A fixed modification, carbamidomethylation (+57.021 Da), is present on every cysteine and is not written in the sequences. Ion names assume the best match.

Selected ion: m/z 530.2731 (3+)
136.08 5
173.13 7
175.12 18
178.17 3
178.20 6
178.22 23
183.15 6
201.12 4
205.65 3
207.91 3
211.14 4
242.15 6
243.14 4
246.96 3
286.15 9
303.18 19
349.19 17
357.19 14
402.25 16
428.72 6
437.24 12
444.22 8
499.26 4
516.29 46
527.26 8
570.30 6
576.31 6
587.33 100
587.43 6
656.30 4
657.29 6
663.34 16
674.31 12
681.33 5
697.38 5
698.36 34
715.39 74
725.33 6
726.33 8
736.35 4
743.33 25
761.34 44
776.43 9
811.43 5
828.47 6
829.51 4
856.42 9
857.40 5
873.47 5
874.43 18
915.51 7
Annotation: 175.12: y(1)+, 303.18: y(2)+, 402.25: y(3)+, 516.29: y(4)+, 587.33: y(5)+, 715.39: y(6)+, 828.47: y(7)+, 915.51: y(8)+, 357.19: b(2)+, 444.22: b(3)+, 674.31: b(5)+, 761.34: b(6)+, 874.43: b(7)+, 286.15: y(2)-NH3+, 499.26: y(4)-NH3+, 570.30: y(5)-NH3+, 698.36: y(6)-NH3+, 527.26: b(4)-H2O+, 656.30: b(5)-H2O+, 657.29: b(5)-NH3+, 743.33: b(6)-H2O+, 856.42: b(7)-H2O+, 857.40: b(7)-NH3+, 173.13: SL-CO internal, 201.12: SL internal, 242.15: LQ internal
Peptide matches: {"NK(gg)STESLQANVQR": "98%"}
Modified residues: a diglycine remnant of ubiquitin on K2
Chemical formula: C63H109N23O25
Share of listed intensity explained: 74%
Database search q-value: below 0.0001
Species: Homo sapiens
Precursor neutral mass: 1587.797 Da

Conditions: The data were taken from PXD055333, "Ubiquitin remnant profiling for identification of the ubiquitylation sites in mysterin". Organism: Homo sapiens. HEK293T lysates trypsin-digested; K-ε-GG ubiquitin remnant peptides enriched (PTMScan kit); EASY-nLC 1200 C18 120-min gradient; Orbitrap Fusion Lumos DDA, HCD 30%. Conditions of this sample: strain: HEK293T; material: cells; genotype: mysterin wild type overexpression; extract: K-ε-GG ubiquitin remnant peptide enrichment. The enzyme used for digestion was trypsin. The measurements used Orbitrap Fusion Lumos as the mass spectrometer and HCD for fragmentation.